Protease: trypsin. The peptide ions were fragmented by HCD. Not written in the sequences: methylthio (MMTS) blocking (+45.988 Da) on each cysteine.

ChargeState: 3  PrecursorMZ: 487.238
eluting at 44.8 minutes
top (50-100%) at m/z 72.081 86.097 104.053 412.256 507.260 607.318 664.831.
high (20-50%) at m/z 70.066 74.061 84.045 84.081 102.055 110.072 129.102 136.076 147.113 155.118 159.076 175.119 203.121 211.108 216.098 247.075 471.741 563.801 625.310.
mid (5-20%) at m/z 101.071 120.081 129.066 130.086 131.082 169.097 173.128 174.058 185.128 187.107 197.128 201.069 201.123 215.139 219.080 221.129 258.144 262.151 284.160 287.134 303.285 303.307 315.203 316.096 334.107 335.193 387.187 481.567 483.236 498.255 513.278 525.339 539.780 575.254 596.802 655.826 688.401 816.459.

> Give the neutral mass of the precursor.
The value is 1458.692 Da, the product of (m/z − 1.00728) and 3.

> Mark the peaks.
175.119,y1
262.151,y2
513.278,y5
335.193,y6(2+)
471.741,y9(2+)
507.260,y10(2+)
563.801,y11(2+)
607.318,y12(2+)
664.831,y13(2+)
247.075,b2
334.107,b3
575.254,b6
498.255,y10-H2O(2+)
655.826,y13-H2O(2+)
316.096,b3-H2O
219.080,a2
101.071,int. AG-CO
129.066,int. AG
173.128,int. SI-CO
185.128,int. IA
201.123,int. SI
387.187,int. DSIA
70.066,immonium P
84.045,immonium E-H2O
86.097,immonium L/I
102.055,immonium E
104.053,immonium M

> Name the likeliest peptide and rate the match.
MDSIAGSERPGPSR
Certainty: 99%
Likely also present: TGGAYIPPAK (2+, m/z 487.77): y1 147.113, b2 159.076, b3 216.098, b4 287.134, y3 315.203, y4 412.256, y5 525.339, y6 688.401, y8 816.459